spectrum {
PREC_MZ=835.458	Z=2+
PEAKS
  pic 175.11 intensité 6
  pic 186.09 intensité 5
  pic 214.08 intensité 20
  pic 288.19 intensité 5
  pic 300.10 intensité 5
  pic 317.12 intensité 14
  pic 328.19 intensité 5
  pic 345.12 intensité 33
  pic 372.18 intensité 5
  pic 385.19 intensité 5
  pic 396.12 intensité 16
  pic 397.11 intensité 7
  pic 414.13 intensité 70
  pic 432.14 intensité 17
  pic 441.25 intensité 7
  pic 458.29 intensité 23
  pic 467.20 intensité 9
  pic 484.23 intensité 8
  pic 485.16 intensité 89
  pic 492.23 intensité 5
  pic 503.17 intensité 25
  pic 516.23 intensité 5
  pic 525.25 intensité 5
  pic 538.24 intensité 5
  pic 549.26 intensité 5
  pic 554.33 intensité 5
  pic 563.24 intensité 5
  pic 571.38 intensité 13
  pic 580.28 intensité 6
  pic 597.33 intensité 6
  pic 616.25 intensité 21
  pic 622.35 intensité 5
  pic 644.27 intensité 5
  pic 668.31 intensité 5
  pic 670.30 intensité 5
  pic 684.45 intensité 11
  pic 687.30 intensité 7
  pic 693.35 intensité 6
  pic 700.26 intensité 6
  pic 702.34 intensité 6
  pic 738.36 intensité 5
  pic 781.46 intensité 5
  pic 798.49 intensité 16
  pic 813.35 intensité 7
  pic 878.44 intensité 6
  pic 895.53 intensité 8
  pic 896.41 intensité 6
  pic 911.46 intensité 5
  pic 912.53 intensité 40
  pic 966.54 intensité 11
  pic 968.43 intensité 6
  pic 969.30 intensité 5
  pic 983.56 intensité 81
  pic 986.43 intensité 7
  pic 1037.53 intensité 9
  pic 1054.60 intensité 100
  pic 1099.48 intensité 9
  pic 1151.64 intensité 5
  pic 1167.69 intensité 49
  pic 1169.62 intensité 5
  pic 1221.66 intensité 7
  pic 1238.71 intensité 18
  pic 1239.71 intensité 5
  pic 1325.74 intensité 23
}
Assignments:
- 175.11: y1
- 186.09: a2
- 214.08: b2
- 288.19: y2
- 317.12: a3
- 345.12: b3 or y3
- 414.13: b4-H2O
- 432.14: b4
- 441.25: y4-NH3
- 458.29: y4
- 485.16: b5-H2O
- 492.23: y9(2+)
- 503.17: b5
- 554.33: y5-NH3
- 571.38: y5
- 616.25: b6
- 670.30: b7-NH3
- 684.45: y6
- 687.30: b7
- 781.46: y7-NH3
- 798.49: y7
- 895.53: y8-NH3
- 896.41: y8-NH3 M+1
- 912.53: y8
- 966.54: y9-NH3
- 968.43: b10-H2O
- 983.56: y9
- 986.43: b10
- 1037.53: y10-NH3
- 1054.60: y10
- 1099.48: b11
- 1167.69: y11
- 1221.66: y12-NH3
- 1238.71: y12
- 1239.71: y12 M+1
- 1325.74: y13
Candidates, best first:
* [Formyl]-NAMSALAANNLLLGLR - fairly confident, 90%
Modifications: formylation on the N-terminus
Monoisotopic mass: 1668.8981 Da
Matched intensity: 82%
Backbone bonds with an ion: 13 of 15
Source protein: Glyoxylate reductase/hydroxypyruvate reductase (grhprb, A0A671UIE2)
Location: 341-356
Organism: Sparus aurata
Residues whose order the peaks leave open: N1-A2, L13-G14

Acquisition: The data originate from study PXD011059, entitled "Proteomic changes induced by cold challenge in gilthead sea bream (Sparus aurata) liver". Sample: Sparus aurata. The sample: material: liver (pool of three fish); time: t2 (end of 4-week cold maintenance at 11 °C); medium: experimental feed formulation; setting: recirculating aquaculture system tanks; extract: urea/thiourea/CHAPS protein extract, filter-aided tryptic digest. For digestion, trypsin was used. Spectra were acquired on Q-Tof Ultima. Low-resolution MS/MS; allow 0.5 m/z on fragment masses.